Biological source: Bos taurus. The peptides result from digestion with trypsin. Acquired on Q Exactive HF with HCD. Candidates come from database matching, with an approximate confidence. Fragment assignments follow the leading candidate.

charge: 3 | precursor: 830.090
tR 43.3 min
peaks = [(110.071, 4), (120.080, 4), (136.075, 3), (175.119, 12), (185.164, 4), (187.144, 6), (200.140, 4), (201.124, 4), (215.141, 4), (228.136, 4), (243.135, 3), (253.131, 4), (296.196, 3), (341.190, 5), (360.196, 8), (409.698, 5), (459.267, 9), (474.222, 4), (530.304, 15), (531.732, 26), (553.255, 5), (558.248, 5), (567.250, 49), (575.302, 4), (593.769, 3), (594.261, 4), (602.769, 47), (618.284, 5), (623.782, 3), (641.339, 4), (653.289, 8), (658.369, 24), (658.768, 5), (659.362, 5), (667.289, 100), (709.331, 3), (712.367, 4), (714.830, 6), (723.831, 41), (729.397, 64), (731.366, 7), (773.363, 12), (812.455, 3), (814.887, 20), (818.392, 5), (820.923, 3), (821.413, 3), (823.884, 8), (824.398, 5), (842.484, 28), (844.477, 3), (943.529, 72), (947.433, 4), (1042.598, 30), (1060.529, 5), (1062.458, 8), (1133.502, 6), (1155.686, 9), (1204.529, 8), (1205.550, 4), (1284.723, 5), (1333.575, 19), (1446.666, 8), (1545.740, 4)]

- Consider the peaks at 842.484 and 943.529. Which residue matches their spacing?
  Gap 101.045: threonine (T), residue mass 101.048.

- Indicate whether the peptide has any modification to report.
  No, none.

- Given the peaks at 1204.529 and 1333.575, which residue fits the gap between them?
  The interval measures 129.046 and matches glutamate (E), residue mass 129.043.

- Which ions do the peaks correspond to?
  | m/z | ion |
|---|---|
| 175.12 | y1 |
| 360.20 | y3 |
| 459.27 | y4 |
| 530.30 | y5 |
| 658.37 | y6 |
| 729.40 | y7 |
| 842.48 | y8 |
| 943.53 | y9 |
| 1042.60 | y10 |
| 1155.69 | y11 |
| 1284.72 | y12 |
| 341.19 | b3 |
| 575.30 | b5 |
| 818.39 | b7 |
| 409.70 | b7++ |
| 947.43 | b8 |
| 474.22 | b8++ |
| 1062.46 | b9 |
| 531.73 | b9++ |
| 1133.50 | b10 |
| 567.25 | b10++ |
| 1204.53 | b11 |
| 602.77 | b11++ |
| 1333.58 | b12 |
| 667.29 | b12++ |
| 1446.67 | b13 |
| 723.83 | b13++ |
| 1545.74 | b14 |
| 773.36 | b14++ |
| 823.88 | b15++ |
| 641.34 | y6-NH3 |
| 712.37 | y7-NH3 |
| 558.25 | b10-H2O++ |
| 593.77 | b11-H2O++ |
| 594.26 | b11-NH3++ |
| 658.77 | b12-NH3++ |
| 714.83 | b13-H2O++ |
| 814.89 | b15-H2O++ |
| 201.12 | int(VT) |
| 243.14 | int(EL) |
| 110.07 | immonium H |

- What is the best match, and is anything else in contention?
  SPRPHNEEDAAELVTIAQAVNAR (confidence 99%)

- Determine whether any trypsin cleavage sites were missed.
  No site was missed.